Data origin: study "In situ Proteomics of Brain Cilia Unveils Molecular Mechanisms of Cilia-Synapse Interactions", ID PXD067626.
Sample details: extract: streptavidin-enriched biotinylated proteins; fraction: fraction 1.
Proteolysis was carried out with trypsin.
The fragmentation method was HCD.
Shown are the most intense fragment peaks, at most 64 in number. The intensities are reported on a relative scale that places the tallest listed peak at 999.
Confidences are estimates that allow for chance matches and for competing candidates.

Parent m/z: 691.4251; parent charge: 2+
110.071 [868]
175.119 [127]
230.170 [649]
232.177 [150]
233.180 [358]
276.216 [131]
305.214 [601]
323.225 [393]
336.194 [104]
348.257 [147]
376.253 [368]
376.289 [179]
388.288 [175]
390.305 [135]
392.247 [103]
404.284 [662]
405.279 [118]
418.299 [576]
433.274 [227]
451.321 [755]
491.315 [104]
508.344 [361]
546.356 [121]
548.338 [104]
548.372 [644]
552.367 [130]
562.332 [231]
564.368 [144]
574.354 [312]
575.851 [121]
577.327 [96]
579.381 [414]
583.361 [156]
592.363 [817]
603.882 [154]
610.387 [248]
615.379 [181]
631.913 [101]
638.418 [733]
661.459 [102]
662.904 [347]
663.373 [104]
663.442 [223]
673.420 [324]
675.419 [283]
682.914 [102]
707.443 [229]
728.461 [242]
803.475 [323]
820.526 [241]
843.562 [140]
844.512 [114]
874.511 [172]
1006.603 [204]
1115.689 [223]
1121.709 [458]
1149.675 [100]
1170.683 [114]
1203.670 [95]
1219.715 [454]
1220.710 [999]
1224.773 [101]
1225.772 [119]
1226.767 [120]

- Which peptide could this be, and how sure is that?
  1) (tmtpro)-AWLQAGK(tmtpro) | 0.99

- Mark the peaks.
  305.214 [whole tag]; 348.257 [a1]; 376.253 [b1]; 451.321 [y1]; 491.315 [y2-NH3]; 508.344 [y2]; 562.332 [b2]; 579.381 [y3]; 675.419 [b3]; 682.914 [precursor-NH3 2+]; 707.443 [y4]; 803.475 [b4]; 820.526 [y5]; 874.511 [b5]; 1006.603 [y6]

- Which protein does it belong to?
  SH3 domain and tetratricopeptide repeats 1 (Sh3tc1, G3X9F6), residues 1082 to 1088.